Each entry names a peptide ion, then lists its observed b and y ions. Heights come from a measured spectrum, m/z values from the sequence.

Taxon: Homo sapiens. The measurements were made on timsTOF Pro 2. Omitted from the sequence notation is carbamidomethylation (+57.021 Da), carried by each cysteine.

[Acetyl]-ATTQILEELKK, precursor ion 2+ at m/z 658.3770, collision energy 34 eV
275.21 40 y2
316.15 53 b3
444.21 42 b4
517.33 100 y4
670.38 42 b6
799.42 44 b7
872.55 74 y7
1000.60 52 y8
1041.55 31 b9
1169.64 39 b10

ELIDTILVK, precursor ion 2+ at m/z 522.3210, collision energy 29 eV
359.27 13 y3
471.24 33 b4
573.40 13 y5
688.42 40 y6
801.51 100 y7
914.59 17 y8

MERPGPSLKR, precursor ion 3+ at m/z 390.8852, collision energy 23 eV
300.70 35 y5++
303.21 21 y2
377.73 13 y7++
416.30 39 y3
417.19 29 b3
455.78 22 y8++
503.33 15 y4
520.30 100 y9++
571.27 41 b5
600.38 13 y5
657.40 16 y6
754.46 14 y7
755.35 13 b7

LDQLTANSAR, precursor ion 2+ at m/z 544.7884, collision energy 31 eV
229.12 4 b2
246.16 3 y2
333.19 7 y3
357.18 41 b3
447.23 21 y4
470.26 5 b4
518.27 49 y5
571.31 3 b5
619.32 100 y6
642.35 1 b6
732.40 57 y7
756.39 1 b7
843.42 9 b8
860.46 31 y8
914.46 1 b9
975.49 25 y9